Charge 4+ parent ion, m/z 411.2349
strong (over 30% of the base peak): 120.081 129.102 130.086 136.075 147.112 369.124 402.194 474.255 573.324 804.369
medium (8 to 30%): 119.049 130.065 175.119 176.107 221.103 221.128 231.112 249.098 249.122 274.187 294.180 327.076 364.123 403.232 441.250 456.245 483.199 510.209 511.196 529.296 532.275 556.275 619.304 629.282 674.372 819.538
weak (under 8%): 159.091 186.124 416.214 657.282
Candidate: DKTAIGKPLVSEEVR (90%)
PTMs: none
Formula: C71H124N20O24
Monoisotopic mass: 1640.9097 Da
Share of listed intensity explained: 11%
Bond coverage: 7 of 14
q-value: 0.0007
Observed mass: 1640.910 Da
Order not fixed by the main ion series: D1-A4, G6-V10
Labelled peaks:
- 175.12: y1+
- 274.19: y2+
- 403.23: y3+
- 416.21: b4+
- 456.25: y8-NH3++
- 529.30: b5+
- 532.28: y4+
- 619.30: y5+

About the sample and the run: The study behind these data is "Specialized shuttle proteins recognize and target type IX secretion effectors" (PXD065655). Derived from Flavobacterium johnsoniae. Recorded for this sample: strain: CJ1827 (streptomycin-resistant derivative of ATCC 17061); material: cell lysate; medium: Casitone Yeast Extract (CYE); extract: anti-GFP co-immunoprecipitation after DSSO cross-linking. The digesting enzyme was trypsin. Recorded on Q Exactive Plus. The peak lists were processed by MaxQuant, which moves fragments of known charge to their 1+ m/z.